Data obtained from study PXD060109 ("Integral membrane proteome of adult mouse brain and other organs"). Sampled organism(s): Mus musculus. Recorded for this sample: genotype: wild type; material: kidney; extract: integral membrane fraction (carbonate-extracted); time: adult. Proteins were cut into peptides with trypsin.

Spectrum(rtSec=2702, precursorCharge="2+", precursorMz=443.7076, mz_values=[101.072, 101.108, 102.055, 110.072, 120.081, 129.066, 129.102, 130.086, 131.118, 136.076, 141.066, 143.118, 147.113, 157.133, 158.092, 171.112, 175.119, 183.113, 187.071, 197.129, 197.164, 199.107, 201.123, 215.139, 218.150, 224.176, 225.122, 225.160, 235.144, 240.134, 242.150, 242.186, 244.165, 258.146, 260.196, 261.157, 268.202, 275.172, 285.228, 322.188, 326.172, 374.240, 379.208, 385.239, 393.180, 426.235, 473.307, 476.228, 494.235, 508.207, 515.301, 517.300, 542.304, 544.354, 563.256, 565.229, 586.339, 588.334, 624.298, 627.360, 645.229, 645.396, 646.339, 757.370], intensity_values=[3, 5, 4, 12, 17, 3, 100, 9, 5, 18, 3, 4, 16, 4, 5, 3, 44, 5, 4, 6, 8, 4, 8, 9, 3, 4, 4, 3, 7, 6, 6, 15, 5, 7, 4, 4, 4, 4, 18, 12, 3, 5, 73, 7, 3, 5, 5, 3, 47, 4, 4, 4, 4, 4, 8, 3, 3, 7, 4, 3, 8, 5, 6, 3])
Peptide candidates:
* KIC(+47.98)DGFR, probability 0.90
PTMs: trioxidation on C3
Formula: C36H59N11O13S
Intensity explained: 39%
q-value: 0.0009
Protein: V-type proton ATPase 116 kDa subunit a 4 (Atp6v0a4, Q920R6)
Location: 237-243
Organism: Mus musculus
Observed mass: 885.401 Da
Order not fixed by the main ion series: K1-I2
Peak labels:
* 101.108 = a1
* 120.081 = F immonium
* 158.092 = y1-NH3
* 175.119 = y1
* 224.176 = b2-H2O
* 225.160 = b2-NH3
* 242.186 = b2
* 322.188 = y2
* 379.208 = y3
* 393.180 = b3
* 476.228 = y4-H2O
* 494.235 = y4
* 508.207 = b4
* 565.229 = b5
* 645.229 = y5